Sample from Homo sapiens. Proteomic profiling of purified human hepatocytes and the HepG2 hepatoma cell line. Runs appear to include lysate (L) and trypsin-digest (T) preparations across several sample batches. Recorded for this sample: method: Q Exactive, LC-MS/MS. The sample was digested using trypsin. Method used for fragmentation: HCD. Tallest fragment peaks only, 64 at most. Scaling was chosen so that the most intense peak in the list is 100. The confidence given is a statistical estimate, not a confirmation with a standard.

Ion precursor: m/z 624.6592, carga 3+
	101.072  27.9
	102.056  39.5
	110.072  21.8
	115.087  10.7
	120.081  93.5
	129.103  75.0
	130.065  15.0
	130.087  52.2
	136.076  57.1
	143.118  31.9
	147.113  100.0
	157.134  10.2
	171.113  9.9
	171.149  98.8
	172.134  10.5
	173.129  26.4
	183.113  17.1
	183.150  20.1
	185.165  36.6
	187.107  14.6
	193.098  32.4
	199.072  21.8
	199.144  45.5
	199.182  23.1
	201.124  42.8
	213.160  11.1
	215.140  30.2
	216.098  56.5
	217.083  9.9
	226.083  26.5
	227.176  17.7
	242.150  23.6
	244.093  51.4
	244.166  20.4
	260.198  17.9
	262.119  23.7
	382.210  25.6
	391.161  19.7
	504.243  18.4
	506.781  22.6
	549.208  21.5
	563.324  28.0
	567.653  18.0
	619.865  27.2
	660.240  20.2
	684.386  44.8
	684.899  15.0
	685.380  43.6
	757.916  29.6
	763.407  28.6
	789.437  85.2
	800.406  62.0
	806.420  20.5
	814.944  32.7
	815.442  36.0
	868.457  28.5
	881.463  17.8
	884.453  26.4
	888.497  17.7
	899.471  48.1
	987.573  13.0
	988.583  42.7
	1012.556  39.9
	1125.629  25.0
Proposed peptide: NENFEIIIVDTSGRHK
Est. probability: 99%
Elemental formula: C81H130N24O27
Calculated mass: 1870.9537 Da
Explained intensity: 54%
Species: Homo sapiens
Observed mass: 1870.956 Da
Residues the ladder does not order: N1-E2, T11-H15
Interpreted peaks: 147.113 = y(1)+, 685.380 = y(6)+, 800.406 = y(7)+, 899.471 = y(8)+, 1012.556 = y(9)+, 506.781 = y(9)++, 563.324 = y(10)++, 619.865 = y(11)++, 684.386 = y(12)++, 757.916 = y(13)++, 814.944 = y(14)++, 244.093 = b(2)+, 129.103 = y(1)-H2O+, 130.087 = y(1)-NH3+, 881.463 = y(8)-H2O+, 226.083 = b(2)-H2O+, 216.098 = a(2)+, 185.165 = IV-CO internal, 199.072 = DT-H2O internal, 199.182 = II-CO internal, 213.160 = IV internal, 217.083 = DT internal, 227.176 = II internal, 262.119 = NF internal, 391.161 = ENF internal, 504.243 = NFEI internal, 102.056 = immonium E, 110.072 = immonium H, 120.081 = immonium F, 815.442 = y(14)++ 13C